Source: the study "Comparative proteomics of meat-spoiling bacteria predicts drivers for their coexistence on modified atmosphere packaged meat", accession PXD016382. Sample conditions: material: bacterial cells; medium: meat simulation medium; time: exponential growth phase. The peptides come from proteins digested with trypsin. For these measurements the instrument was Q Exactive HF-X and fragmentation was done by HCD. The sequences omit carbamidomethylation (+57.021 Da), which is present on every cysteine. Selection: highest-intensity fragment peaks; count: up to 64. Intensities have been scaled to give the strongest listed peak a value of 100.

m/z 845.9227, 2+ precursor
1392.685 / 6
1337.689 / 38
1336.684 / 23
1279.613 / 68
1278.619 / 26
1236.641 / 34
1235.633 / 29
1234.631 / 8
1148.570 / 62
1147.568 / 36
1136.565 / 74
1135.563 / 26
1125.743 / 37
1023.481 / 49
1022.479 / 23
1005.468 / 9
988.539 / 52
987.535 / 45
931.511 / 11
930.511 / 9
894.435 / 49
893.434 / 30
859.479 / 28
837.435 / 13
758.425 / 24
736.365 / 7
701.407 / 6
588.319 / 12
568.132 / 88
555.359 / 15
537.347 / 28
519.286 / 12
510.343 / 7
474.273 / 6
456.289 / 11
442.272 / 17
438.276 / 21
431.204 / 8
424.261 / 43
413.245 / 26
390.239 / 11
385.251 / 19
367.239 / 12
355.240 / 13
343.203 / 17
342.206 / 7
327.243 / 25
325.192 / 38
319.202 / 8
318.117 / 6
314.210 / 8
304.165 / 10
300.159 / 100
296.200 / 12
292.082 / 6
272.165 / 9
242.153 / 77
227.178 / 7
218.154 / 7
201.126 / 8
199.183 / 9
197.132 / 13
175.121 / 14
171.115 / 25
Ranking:
1. ADLIMCGATGLNAVER	fairly confident, 90%
Monoisotopic mass: 1689.8178 Da
Mass error: +7.7 ppm
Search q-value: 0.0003
Protein: Universal stress protein (BTBSAS_10282, A0A1D2JZV5)
Organism: Brochothrix thermosphacta
Measured neutral mass: 1689.831 Da
Stretches of unproven order: A1-L3, A13-V14
Peak labels: 175.121 -> y(1); 304.165 -> y(2); 474.273 -> y(4); 588.319 -> y(5); 701.407 -> y(6); 758.425 -> y(7); 859.479 -> y(8); 930.511 -> y(9); 987.535 -> y(10); 1147.568 -> y(11); 1278.619 -> y(12); 300.159 -> b(3); 413.245 -> b(4); 272.165 -> a(3); 385.251 -> a(4); 342.206 -> internal-DLI; 343.203 -> internal-ATGL; 988.539 -> y(10) isotope